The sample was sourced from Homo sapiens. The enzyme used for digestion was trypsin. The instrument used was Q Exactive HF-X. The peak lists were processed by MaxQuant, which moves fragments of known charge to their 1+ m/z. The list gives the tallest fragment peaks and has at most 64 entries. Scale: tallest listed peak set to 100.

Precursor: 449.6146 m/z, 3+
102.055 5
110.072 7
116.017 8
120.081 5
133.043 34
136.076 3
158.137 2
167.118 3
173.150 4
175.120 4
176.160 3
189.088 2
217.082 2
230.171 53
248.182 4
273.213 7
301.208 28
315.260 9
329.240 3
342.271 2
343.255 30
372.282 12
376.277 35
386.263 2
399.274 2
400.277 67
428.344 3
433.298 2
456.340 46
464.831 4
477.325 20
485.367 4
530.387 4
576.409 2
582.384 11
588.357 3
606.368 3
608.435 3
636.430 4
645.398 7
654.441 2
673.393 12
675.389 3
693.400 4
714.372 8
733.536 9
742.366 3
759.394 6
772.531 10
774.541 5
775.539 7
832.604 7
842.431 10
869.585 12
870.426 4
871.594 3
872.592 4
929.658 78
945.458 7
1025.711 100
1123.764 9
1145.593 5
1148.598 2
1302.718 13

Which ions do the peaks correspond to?
y1 +K[+229.1629] at 376.277, y2 +T at 477.325, y3 +E at 606.368, y4 +S at 693.400, b1 +[+229.1629]-I at 343.255, b2 +L at 456.340, b4 +PT at 654.441, y3-H2O at 588.357, y4-H2O at 675.389, b4-H2O at 636.430, a1 at 315.260, a2 at 428.344, immonium E at 102.055, whole tag at 230.171

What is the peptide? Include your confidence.
[+229.1629]-ILPTSETK[+229.1629], very strong

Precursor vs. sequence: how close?
Theoretical m/z = 449.6147, thus error = -0.2 ppm.

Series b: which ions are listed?
b1, b2 and b4.